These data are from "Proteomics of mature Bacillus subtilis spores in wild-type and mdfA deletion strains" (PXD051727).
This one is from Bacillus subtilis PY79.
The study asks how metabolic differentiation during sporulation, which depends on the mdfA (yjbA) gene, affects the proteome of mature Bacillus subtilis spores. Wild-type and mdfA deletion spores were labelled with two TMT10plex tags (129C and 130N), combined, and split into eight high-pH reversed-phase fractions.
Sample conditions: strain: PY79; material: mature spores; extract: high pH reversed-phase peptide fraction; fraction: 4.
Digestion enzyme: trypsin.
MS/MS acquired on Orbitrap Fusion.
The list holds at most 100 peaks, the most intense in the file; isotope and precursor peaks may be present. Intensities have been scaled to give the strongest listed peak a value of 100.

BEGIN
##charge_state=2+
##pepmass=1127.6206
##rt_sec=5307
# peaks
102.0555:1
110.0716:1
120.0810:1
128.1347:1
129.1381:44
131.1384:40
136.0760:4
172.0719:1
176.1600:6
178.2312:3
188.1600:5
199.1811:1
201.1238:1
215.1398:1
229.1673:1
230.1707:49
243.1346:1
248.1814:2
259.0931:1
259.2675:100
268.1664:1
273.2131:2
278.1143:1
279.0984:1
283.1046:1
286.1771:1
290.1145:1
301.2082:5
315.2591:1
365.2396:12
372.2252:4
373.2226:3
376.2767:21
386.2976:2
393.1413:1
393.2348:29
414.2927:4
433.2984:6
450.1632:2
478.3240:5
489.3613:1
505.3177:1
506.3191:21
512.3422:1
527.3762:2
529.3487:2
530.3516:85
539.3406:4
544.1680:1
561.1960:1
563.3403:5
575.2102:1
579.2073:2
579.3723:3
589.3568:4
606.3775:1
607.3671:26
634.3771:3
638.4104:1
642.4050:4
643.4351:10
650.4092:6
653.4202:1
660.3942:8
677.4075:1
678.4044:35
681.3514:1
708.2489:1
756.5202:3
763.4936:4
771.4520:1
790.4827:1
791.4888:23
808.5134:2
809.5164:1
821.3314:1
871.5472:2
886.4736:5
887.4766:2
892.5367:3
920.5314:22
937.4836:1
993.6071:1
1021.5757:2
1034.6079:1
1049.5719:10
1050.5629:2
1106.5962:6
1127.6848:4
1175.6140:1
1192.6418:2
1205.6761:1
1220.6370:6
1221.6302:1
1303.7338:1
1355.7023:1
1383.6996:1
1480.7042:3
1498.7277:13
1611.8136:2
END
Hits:
* [TMT6plex]-YLTALEEGNYDIIPGK[TMT6plex], high
Precursor mass error: -1.4 ppm
Intensity explained: 72%
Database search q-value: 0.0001
Peak labels: 102.0555 = immonium E | 128.1347 = reporter | 129.1381 = reporter | 131.1384 = reporter | 136.0760 = immonium Y | 172.0719 = internal GN | 215.1398 = internal LT | 230.1707 = intact tag | 243.1346 = internal LE | 259.0931 = internal EE | 268.1664 = internal IPG | 278.1143 = internal NY | 279.0984 = internal YD | 286.1771 = internal LTA | 365.2396 = a1 | 376.2767 = y1 | 393.1413 = internal NYD | 393.2348 = b1 | 433.2984 = y2 | 450.1632 = internal GNYD | 478.3240 = a2 | 506.3191 = b2 | 512.3422 = y3-18 | 530.3516 = y3 | 579.3723 = a3 | 589.3568 = b3-18 | 607.3671 = b3 | 643.4351 = y4 | 650.4092 = a4 | 660.3942 = b4-18 | 678.4044 = b4 | 756.5202 = y5 | 763.4936 = a5 | 791.4888 = b5 | 871.5472 = y6 | 892.5367 = a6 | 920.5314 = b6 | 1021.5757 = a7 | 1034.6079 = y7 | 1049.5719 = b7 | 1106.5962 = b8 | 1192.6418 = a9 | 1205.6761 = y9 | 1220.6370 = b9 | 1221.6302 = b9 M+1 | 1355.7023 = a10 | 1383.6996 = b10 | 1498.7277 = b11 | 1611.8136 = b12